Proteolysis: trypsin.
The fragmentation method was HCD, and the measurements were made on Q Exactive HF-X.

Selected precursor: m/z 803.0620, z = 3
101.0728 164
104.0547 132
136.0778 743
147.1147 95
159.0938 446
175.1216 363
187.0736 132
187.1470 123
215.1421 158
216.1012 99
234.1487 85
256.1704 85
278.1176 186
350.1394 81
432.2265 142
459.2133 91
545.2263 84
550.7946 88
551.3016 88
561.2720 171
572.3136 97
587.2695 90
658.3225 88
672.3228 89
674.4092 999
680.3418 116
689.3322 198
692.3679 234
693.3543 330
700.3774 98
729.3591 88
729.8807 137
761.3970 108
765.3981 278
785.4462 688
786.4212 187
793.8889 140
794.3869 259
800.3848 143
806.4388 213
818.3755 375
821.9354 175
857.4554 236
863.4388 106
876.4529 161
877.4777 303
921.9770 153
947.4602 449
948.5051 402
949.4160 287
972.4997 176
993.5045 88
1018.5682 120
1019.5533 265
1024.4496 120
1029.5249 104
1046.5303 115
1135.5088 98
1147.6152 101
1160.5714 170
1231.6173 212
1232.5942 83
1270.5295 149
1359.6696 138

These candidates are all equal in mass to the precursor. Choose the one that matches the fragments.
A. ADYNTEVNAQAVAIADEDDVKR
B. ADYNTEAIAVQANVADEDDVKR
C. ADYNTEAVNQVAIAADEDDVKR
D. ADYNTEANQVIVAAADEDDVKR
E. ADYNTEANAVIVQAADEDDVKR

Chosen: B (ADYNTEAIAVQANVADEDDVKR).

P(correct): 0.99
Assignments: 101.0728 = imm Q; 136.0778 = imm Y; 175.1216 = y1; 187.0736 = b2; 256.1704 = AIA internal; 350.1394 = b3; 680.3418 = y12++; 729.8807 = y13++; 761.3970 = y6; 765.3981 = y14++; 821.9354 = y15++; 857.4554 = y16++; 921.9770 = y17++; 947.4602 = y8; 972.4997 = y18++; 1029.5249 = y19++; 1046.5303 = y9; 1160.5714 = y10; 1231.6173 = y11; 1359.6696 = y12